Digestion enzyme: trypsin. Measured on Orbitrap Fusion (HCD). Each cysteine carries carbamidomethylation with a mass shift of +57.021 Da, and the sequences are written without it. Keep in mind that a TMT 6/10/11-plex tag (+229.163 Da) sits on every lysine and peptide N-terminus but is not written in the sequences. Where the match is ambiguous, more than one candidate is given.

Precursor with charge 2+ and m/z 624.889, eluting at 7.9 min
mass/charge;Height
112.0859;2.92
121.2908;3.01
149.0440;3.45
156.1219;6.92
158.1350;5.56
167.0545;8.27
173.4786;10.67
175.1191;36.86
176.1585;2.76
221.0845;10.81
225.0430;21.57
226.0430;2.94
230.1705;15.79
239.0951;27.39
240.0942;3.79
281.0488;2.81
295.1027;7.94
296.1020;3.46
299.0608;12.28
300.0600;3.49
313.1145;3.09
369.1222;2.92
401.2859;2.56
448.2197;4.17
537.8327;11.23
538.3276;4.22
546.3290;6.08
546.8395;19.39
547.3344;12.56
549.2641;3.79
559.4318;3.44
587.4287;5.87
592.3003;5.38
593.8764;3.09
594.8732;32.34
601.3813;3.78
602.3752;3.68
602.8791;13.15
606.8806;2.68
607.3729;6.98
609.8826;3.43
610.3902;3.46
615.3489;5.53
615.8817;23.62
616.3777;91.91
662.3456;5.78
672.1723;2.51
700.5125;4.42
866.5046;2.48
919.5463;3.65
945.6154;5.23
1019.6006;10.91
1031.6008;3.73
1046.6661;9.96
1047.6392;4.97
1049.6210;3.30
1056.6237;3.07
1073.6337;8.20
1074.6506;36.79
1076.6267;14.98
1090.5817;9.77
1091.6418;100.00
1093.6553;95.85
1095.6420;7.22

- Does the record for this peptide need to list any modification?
  No, none to report.

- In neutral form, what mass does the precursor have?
  First m/z − 1.00728, then × 2: 1247.763 Da.

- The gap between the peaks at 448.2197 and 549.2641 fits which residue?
  That is a gap of 101.0444, so it matches threonine (T) (residue mass 101.0477).

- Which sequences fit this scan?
  KLTGSER
Est. probability: 90%
Close rivals: none

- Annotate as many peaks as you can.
  175.1191: y1
448.2197: y4
549.2641: y5
662.3456: y6
587.4287: b1
700.5125: b2
945.6154: b5
1074.6506: b6
537.8327: b6^2
559.4318: a1
1046.6661: a6
615.8817: p-18^2
616.3777: p-17^2
112.0859: immonium R-17
230.1705: tag ion

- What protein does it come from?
  cGMP-dependent protein kinase (CPKG1, Q695H0), residues 619 to 625.

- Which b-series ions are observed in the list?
  b1, b2, b5 and b6.